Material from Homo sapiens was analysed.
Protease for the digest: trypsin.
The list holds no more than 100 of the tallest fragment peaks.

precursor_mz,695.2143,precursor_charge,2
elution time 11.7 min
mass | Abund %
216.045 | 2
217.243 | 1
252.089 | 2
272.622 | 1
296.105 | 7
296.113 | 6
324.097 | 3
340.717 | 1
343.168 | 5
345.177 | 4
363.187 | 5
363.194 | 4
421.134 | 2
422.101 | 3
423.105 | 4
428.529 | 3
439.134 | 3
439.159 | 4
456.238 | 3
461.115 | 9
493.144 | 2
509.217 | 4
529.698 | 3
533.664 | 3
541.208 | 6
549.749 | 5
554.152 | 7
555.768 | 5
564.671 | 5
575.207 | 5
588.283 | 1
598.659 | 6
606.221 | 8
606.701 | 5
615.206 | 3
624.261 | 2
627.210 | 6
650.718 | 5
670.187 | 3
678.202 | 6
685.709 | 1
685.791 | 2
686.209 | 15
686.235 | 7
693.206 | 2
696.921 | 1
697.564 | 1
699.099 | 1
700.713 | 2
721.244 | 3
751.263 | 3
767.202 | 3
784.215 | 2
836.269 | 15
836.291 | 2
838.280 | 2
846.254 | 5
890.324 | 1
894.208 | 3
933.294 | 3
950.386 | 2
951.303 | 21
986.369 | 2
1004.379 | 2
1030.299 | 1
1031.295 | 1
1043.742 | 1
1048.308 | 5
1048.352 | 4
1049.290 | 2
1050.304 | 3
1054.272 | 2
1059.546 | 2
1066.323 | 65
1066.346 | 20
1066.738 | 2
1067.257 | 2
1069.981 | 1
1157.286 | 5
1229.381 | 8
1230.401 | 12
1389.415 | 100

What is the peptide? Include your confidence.
C[Carbamidomethyl]YDDDDY[Phospho]ESK [confident, 99%]

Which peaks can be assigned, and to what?
296.105 a2, 324.097 b2, 345.177 y3-H2O, 363.187 y3, 439.134 b3, 461.115 int. DDDD, 533.664 y8²⁺, 554.152 b4, 606.221 y4, 615.206 y9²⁺, 686.209 p-H2O²⁺, 721.244 y5, 784.215 b6, 836.269 y6, 933.294 y7-H2O, 951.303 y7, 1048.308 y8-H2O, 1049.290 y8-NH3, 1066.323 y8, 1229.381 y9, 1389.415 p

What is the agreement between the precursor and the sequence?
With a calculated m/z of 695.2131, the error comes to +1.8 ppm.

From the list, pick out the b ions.
b2, b3, b4 and b6.